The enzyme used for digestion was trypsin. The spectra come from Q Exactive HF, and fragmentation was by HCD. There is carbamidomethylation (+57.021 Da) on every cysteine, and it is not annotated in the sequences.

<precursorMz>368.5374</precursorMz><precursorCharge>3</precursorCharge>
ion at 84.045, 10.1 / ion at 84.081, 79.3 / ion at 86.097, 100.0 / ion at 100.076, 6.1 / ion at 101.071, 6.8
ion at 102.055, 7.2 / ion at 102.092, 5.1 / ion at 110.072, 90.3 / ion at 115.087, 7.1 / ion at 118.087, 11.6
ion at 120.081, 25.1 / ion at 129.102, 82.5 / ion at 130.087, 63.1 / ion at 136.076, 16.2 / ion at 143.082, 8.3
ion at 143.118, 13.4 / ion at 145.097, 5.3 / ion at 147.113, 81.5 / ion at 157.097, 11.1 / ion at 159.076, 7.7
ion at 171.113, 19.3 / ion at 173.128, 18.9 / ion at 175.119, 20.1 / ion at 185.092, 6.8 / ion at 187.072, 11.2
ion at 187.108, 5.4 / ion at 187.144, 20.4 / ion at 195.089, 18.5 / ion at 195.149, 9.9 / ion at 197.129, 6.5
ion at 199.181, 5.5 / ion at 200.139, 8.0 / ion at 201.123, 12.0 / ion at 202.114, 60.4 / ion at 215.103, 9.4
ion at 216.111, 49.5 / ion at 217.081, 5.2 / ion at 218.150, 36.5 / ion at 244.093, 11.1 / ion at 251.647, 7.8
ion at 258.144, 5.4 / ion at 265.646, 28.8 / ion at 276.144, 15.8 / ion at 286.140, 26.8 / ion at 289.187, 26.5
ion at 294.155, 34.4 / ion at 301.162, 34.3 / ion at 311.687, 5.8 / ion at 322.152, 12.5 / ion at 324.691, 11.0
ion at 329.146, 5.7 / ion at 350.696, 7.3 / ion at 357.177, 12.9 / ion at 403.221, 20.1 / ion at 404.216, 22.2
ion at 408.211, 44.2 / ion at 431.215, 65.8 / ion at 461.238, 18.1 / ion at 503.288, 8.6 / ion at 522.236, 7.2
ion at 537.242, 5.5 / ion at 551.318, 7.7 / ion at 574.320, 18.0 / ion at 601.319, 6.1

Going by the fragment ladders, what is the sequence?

A neutral mass of 1102.590 Da follows from the precursor at m/z 368.5374 with charge 3+.

The y ladder begins at 19.018 (water plus a proton) and is read from the C-terminus:
y1 147.113: +128.095 = K
y2 218.150: +71.037 = A
y3 289.187: +71.037 = A
y4 404.216: +115.029 = D
y5 503.288: +99.072 = V
y6 574.320: +71.032 = A
MH+ - last y ion: 529.28 = residues left unassigned

Reading from the N-terminal end, the b series starts at a proton (1.007):
b2 195.089: +194.082 = maybe G + H; order not shown
b3 294.155: +99.066 = V
b4 431.215: +137.060 = H
b6 601.319: +170.104 = maybe A + V, or G + L/I; order not shown

From b 431.215, y 574.320 and the neutral mass: 99.07 = V

That gives [gap 194.082]VHVAVDAAK; these steps do not settle the rest.

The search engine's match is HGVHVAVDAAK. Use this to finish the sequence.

194.082: HG, 194.080 by calculation
Total: 1102.588 Da calculated, 1102.590 Da from the precursor.

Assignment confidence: 99%
Annotated peaks:
110.072 → H immonium
129.102 → y1-H2O
147.113 → y1
84.081 → K-NH3 immonium
431.215 → b4
130.087 → y1-NH3
216.111 → b4^2
408.211 → b8^2
218.150 → y2
294.155 → b3
301.162 → b6^2
265.646 → b5^2
286.140 → int. AVD
289.187 → y3
404.216 → y4
403.221 → a4
171.113 → int. VA
195.089 → b2
574.320 → y6
276.144 → b3-H2O
143.118 → int. VA-CO
357.177 → int. AVDA
201.123 → y2-NH3
187.072 → int. DA
157.097 → int. GV
215.103 → int. VD
503.288 → y5
143.082 → int. AA
200.139 → y2-H2O
159.076 → int. DA-CO
350.696 → b7^2
115.087 → int. AA-CO
601.319 → b6
187.108 → int. VD-CO
145.097 → y3^2